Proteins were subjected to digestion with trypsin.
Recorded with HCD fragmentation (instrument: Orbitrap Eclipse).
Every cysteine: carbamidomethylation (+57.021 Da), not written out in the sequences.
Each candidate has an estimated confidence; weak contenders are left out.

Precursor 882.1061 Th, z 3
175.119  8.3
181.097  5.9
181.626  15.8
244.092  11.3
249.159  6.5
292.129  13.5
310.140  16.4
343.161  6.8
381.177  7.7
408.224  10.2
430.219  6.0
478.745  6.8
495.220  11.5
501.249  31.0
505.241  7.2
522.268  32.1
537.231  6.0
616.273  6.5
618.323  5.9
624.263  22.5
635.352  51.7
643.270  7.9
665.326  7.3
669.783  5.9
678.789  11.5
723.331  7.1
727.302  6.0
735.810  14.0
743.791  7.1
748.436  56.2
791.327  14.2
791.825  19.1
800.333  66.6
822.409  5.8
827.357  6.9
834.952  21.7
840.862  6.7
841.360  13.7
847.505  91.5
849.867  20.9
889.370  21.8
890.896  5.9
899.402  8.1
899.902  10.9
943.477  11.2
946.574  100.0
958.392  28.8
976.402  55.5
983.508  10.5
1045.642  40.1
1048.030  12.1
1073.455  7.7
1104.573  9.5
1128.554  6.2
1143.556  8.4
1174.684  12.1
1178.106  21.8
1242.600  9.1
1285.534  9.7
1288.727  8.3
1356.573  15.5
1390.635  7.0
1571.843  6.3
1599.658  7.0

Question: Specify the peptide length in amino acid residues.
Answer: It contains 24 residues.

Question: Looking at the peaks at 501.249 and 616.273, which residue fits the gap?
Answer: The distance between the peaks is 115.024, which fits the residue mass of aspartate (D), 115.027.

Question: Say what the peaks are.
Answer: {"y3": 408.224, "y4": 522.268, "y5": 635.352, "y6": 748.436, "y7": 847.505, "y8": 946.574, "y9": 1045.642, "y10": 1174.684, "y11": 1288.727, "y14": 1571.843, "y15^2": 834.952, "b4": 501.249, "b5": 616.273, "b8": 889.370, "b9": 976.402, "b10": 1073.455, "b10^2": 537.231, "b12": 1285.534, "b12^2": 643.270, "b13": 1356.573, "b13^2": 678.789, "b14^2": 735.810, "b15": 1599.658, "b15^2": 800.333, "b16^2": 849.867, "b17^2": 899.402, "y4-NH3": 505.241, "y5-NH3": 618.323, "b9-H2O": 958.392, "b13-H2O^2": 669.783, "b14-NH3^2": 727.302, "b15-H2O^2": 791.327, "b15-NH3^2": 791.825, "b16-H2O^2": 840.862, "b16-NH3^2": 841.360, "b17-NH3^2": 890.896, "a2": 249.159, "int. NE": 244.092, "int. PPD": 310.140, "int. NEV": 343.161, "int. PPDA": 381.177, "int. PPDAN": 495.220, "int. PPDANE": 624.263, "b17^2+i": 899.902}

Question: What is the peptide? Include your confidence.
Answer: IYSHDGTDSPPDANEVVVILNNFK
How sure: almost certain

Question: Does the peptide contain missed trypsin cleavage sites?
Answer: No, none.

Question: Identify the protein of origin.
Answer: UDP-glucose:glycoprotein glucosyltransferase 1 (Uggt1, A0A9J7EYJ7), residues 1188 to 1211 (shared; other genes: 1).

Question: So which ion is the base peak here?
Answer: m/z 946.574 corresponds to y8, i.e. the last 8 residues (VVILNNFK), charge 1+.